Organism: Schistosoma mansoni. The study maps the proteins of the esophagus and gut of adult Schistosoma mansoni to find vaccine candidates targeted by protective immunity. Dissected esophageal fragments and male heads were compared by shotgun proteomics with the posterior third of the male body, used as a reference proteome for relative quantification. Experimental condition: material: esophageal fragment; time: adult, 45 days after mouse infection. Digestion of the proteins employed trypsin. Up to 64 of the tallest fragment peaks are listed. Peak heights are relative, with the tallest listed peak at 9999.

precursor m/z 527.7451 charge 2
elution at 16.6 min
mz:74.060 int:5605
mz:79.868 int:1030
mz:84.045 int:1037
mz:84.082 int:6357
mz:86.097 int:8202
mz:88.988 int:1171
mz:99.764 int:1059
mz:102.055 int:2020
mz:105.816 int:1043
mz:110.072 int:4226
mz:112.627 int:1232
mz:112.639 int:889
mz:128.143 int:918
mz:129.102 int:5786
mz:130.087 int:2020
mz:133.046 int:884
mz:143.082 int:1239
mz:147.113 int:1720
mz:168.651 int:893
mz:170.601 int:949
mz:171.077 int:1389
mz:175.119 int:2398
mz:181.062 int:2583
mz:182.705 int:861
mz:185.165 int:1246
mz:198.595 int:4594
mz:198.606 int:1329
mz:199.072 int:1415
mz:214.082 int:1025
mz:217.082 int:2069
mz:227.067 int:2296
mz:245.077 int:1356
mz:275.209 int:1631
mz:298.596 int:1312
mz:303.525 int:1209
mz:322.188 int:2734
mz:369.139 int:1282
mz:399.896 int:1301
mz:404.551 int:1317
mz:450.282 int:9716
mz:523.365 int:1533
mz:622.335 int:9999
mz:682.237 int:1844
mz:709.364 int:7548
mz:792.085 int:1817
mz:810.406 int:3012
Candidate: EDTSGDFRK, probability 99%
Elemental formula: C43H67N13O18
Calculated monoisotopic mass: 1053.4727 Da
Precursor error: +2.8 ppm
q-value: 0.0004
Stretches of unproven order: E1-D2, G5-D6, F7-R8
Annotation: 74.06: imm. T, 84.05: imm. E-H2O, 84.08: imm. K-NH3, 102.06: a1, 129.10: y1-H2O, 130.09: y1-NH3, 147.11: y1, 217.08: a2, 227.07: b2-H2O, 245.08: b2, 450.28: y3, 622.34: y5, 709.36: y6, 810.41: y7